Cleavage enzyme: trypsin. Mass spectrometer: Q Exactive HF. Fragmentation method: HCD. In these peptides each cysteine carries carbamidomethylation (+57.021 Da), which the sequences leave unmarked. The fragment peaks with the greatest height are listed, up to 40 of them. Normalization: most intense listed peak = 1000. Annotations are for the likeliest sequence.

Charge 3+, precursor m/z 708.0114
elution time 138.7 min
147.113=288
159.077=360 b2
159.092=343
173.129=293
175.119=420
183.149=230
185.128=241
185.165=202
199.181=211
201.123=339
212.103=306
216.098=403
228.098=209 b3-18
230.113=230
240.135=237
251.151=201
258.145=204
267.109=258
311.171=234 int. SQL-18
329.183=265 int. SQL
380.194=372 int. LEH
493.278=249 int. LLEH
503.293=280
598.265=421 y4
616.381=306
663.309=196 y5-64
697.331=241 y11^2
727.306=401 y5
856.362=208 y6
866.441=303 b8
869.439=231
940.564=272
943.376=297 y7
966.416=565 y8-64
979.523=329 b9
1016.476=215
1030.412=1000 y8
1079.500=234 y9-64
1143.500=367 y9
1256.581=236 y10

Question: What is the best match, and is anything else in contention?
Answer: ASSQLLEHLISSEEFREM[Oxidation] (99%)